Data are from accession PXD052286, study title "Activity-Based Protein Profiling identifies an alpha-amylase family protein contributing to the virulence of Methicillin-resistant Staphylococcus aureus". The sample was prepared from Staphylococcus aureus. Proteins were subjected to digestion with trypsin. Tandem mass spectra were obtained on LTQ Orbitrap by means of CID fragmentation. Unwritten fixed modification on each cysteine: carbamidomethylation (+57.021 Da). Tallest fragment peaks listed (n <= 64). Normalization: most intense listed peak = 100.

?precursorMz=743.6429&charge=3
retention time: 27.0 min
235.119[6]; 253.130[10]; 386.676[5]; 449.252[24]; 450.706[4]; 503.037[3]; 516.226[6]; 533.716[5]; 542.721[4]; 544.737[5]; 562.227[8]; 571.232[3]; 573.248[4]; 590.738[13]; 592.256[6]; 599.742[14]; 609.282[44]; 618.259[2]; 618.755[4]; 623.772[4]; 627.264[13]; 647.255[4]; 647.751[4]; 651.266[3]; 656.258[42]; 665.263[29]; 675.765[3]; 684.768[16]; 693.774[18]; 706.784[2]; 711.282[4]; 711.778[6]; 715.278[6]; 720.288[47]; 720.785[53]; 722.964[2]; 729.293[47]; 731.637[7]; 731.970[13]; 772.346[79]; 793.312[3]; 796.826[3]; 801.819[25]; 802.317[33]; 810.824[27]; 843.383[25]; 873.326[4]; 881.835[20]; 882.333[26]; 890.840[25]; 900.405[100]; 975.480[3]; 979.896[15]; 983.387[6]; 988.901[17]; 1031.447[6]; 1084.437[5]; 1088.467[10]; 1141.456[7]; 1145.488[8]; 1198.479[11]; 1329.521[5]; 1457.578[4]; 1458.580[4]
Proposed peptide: AFDHDEGPNTGGMGAYCPVPH 0.99
Formula: C95H133N27O32S2 | Calculated monoisotopic mass: 2227.9051 Da | Precursor error: +0.8 ppm | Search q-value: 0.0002 | Protein: Phosphoribosylamine--glycine ligase (purD, P65895) | Precursor neutral mass: 2227.907 Da | Cleavage: one end was not made by the enzyme
Labelled peaks:
y2-H2O	235.119
y2	253.130
y6++	386.676
y4	449.252
y8++	450.706
y9++	516.226
b10-H2O++	533.716
b10++	542.721
y10++	544.737
b11-H2O++	562.227
b11++	571.232
y11++	573.248
b12-H2O++	590.738
b12++	599.742
y5	609.282
y12++	623.772
b13-H2O++	656.258
b13++	665.263
b14-H2O++	684.768
b14++	693.774
b15-H2O++	720.288
b15-NH3++	720.785
b15++	729.293
y6	772.346
b16-H2O++	801.819
b16-NH3++	802.317
b16++	810.824
y7	843.383
b17-H2O++	881.835
b17-NH3++	882.333
b17++	890.840
y8	900.405
b19-H2O++	979.896
b9	983.387
b19++	988.901
y9	1031.447
b10	1084.437
y10	1088.467
b11	1141.456
y11	1145.488
b12	1198.479
b13	1329.521
b15	1457.578
b15 iso1	1458.580